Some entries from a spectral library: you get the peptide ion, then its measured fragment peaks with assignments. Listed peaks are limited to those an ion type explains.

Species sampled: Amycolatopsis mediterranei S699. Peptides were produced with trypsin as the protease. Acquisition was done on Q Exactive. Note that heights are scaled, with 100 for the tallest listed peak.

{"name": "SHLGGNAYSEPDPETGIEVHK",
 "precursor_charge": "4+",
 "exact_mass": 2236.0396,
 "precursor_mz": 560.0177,
 "mz_values": [185.092, 189.087, 199.072, 199.107, 213.087, 217.082, 225.098, 227.103, 284.172, 338.182, 383.243, 496.264, 505.269, 512.283, 566.267, 609.309, 611.309, 619.300, 620.283, 637.305, 682.390, 783.441, 800.368, 869.390, 1009.531, 1124.559, 1221.612],
 "intensity_values": [20, 18, 7, 9, 51, 18, 24, 18, 17, 16, 8, 13, 69, 12, 38, 15, 44, 8, 9, 100, 19, 29, 9, 8, 60, 8, 9],
 "ion": ["internal PD-28", "internal SE-28", "internal SE-18", "internal EP-28", "internal PD", "internal SE", "b(2)", "internal EP", "y(2)", "b(3)", "y(3)", "y(9)-18^2", "y(9)^2", "y(4)", "b(6)", "a(7)", "y(11)^2", "b(7)-18", "b(7)-17", "b(7)", "y(6)", "y(7)", "b(8)", "b(9)-18", "y(9)", "y(10)", "y(11)"]}
ID confidence: secure

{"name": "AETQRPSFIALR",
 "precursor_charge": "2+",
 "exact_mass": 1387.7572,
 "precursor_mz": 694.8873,
 "mz_values": [112.087, 158.093, 173.092, 175.118, 201.087, 230.114, 271.177, 284.125, 586.296, 594.845, 685.879, 686.376, 803.474, 917.454, 942.542, 1030.527, 1101.556, 1186.658, 1214.650],
 "intensity_values": [6, 7, 24, 92, 25, 9, 8, 6, 25, 65, 25, 27, 100, 10, 11, 19, 23, 19, 27],
 "ion": ["imm R-17", "y(1)-17", "a(2)", "y(1)", "b(2)", "internal TQ", "y(2)-17", "b(3)-18", "b(5)", "y(10)^2", "precursor-18^2", "precursor-17^2", "y(7)", "b(8)", "y(8)-17", "b(9)", "b(10)", "a(11)", "b(11)"]}
ID confidence: secure

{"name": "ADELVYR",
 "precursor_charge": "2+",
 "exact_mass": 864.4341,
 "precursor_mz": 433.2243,
 "mz_values": [72.081, 86.097, 102.055, 136.076, 158.092, 159.076, 175.119, 187.071, 245.076, 316.113, 321.155, 338.182, 437.250, 550.334, 661.361, 679.377, 794.407],
 "intensity_values": [100, 39, 23, 10, 10, 48, 66, 72, 18, 24, 16, 61, 76, 61, 9, 49, 12],
 "ion": ["imm V", "imm L/I", "imm E", "imm Y", "y(1)-17", "a(2)", "y(1)", "b(2)", "internal DE", "b(3)", "y(2)-17", "y(2)", "y(3)", "y(4)", "y(5)-18", "y(5)", "y(6)"]}
ID confidence: secure